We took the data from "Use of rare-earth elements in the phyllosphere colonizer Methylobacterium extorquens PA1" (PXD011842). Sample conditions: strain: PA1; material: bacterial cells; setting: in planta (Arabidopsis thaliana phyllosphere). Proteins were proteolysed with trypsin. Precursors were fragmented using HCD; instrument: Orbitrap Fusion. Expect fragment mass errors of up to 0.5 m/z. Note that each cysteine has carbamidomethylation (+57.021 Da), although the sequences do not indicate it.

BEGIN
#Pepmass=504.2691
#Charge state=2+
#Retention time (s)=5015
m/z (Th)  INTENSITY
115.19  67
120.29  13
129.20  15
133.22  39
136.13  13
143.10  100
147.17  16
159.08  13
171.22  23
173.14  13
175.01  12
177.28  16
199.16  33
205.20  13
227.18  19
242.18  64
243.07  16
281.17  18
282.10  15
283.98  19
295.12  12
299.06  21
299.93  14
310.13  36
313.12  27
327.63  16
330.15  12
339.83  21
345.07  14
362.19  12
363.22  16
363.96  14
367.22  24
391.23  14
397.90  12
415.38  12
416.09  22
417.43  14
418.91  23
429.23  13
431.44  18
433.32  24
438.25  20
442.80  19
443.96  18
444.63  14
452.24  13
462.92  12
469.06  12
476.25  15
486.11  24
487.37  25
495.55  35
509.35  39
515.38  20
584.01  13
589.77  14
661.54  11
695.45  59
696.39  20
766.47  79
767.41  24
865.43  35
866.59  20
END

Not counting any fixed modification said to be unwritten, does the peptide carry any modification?
Yes. On the peptide: carbamylation on the N-terminus.

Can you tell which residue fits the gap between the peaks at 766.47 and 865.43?
That is a gap of 98.96, so it matches valine (V) (residue mass 99.07).

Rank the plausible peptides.
(+43.01)-VVAWAAGYK
Reliability: good
Lower-ranked matches: none close

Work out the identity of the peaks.
115.19 a1, 129.20 y1-H2O, 136.13 Imm-Y, 143.10 b1, 147.17 y1, 159.08 Imm-W, 242.18 b2, 295.12 b3-H2O, 310.13 y2, 313.12 b3, 367.22 y3, 433.32 y8²⁺, 438.25 y4, 495.55 precursor-H2O²⁺, 509.35 y5, 695.45 y6, 696.39 y6+i, 766.47 y7, 767.41 y7+i, 865.43 y8, 866.59 y8+i

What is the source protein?
Probable acid stress chaperone HdeA (hdeA, A0AAX3WDN8), residues 64 to 72.

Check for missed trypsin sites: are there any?
Zero.

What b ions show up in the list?
b1, b2 and b3.